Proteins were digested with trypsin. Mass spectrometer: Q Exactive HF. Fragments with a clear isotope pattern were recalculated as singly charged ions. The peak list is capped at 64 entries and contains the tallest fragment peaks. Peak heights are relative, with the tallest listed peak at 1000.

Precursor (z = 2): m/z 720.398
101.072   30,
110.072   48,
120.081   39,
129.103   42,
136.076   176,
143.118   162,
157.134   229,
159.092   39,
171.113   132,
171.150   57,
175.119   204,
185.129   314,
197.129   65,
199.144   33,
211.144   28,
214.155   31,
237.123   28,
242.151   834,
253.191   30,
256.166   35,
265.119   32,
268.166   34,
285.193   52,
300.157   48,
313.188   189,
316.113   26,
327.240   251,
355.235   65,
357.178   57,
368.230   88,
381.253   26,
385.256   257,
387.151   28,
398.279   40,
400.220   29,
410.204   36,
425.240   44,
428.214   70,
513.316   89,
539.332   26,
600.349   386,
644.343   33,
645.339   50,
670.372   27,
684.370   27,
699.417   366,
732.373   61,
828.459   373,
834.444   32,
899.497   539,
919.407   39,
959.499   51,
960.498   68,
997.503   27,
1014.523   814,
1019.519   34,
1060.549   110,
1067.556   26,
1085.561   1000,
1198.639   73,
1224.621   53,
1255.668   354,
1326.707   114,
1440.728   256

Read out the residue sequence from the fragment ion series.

At charge 2+, a precursor m/z of 720.398 gives a neutral mass of 1438.781 Da.

The y-ion series, read from the C-terminus, with a start of 19.018 (water plus a proton):
y1 175.119: +156.101 = R
y3 385.256: +210.137 = a gap, perhaps L/I + P
y4 513.316: +128.060 = Q
y5 600.349: +87.033 = S
y6 699.417: +99.068 = V
y7 828.459: +129.042 = E
y8 899.497: +71.038 = A
y9 1014.523: +115.026 = D
y10 1085.561: +71.038 = A
y11 1198.639: +113.078 = L/I
y12 1255.668: +57.029 = G
y13 1326.707: +71.039 = A
What remains between the final y ion and the whole peptide (MH+)? 113.08 = L/I

Series: b; read from: N-terminus; start: a proton (1.007):
b2 185.129: +184.122 = a gap, perhaps A + L/I
b3 242.151: +57.022 = G
b4 355.235: +113.084 = L/I

What the steps support is LAGLADAEVSQ[210.137 Da]R; they leave the rest open. Any L could be I.

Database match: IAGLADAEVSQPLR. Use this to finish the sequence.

Gap 210.137 -> PL (210.137)
Its calculated mass is 1438.778 Da, and the precursor gives 1438.781.

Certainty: high
Annotation:
101.072	imm. Q
143.118	GL-CO internal
157.134	a2
171.113	GL internal
175.119	y1
185.129	b2
211.144	PL internal
214.155	a3
242.151	b3
300.157	LAD internal
313.188	AGLA internal
316.113	DAE internal
327.240	a4
355.235	b4
357.178	GLAD internal
368.230	y3-NH3
385.256	y3
387.151	ADAE internal
513.316	y4
600.349	y5
699.417	y6
828.459	y7
899.497	y8
997.503	y9-NH3
1014.523	y9
1067.556	y10-H2O
1085.561	y10
1198.639	y11
1255.668	y12
1326.707	y13